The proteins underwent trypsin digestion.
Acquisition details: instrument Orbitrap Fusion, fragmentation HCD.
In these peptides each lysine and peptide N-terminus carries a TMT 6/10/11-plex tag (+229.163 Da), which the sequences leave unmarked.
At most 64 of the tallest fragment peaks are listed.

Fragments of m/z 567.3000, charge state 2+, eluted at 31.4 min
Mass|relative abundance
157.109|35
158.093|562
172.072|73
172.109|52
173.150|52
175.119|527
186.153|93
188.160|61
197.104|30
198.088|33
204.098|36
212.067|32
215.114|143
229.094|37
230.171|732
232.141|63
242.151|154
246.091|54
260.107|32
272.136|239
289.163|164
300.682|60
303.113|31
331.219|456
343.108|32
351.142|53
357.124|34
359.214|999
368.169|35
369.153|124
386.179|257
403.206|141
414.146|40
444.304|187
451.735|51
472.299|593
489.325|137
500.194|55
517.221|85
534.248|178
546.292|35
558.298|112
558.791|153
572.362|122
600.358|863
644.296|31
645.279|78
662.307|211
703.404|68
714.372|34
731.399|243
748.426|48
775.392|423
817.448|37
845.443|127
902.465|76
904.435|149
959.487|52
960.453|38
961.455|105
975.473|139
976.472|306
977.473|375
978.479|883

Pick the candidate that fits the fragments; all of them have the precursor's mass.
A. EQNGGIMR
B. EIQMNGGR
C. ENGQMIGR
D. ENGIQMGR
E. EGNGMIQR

Answer: B
Matched b and y ions stand at 4 for A, 14 for B, 6 for C, 6 for D and 4 for E.

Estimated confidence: 99%
Annotated peaks: 157.109 y1-H2O, 158.093 y1-NH3, 172.072 int(NG), 175.119 y1, 215.114 y2-NH3, 229.094 int(NGG), 230.171 intact tag, 232.141 y2, 242.151 int(IQ), 246.091 int(MN), 260.107 int(QM), 272.136 y3-NH3, 289.163 y3, 303.113 int(MNG), 331.219 a1, 359.214 b1, 386.179 y4-NH3, 403.206 y4, 444.304 a2, 472.299 b2, 517.221 y5-NH3, 534.248 y5, 558.298 precursor-H2O 2+, 558.791 precursor-NH3 2+, 572.362 a3, 600.358 b3, 645.279 y6-NH3, 662.307 y6, 703.404 a4, 714.372 b4-NH3, 731.399 b4, 775.392 y7, 817.448 a5, 845.443 b5, 902.465 b6, 959.487 b7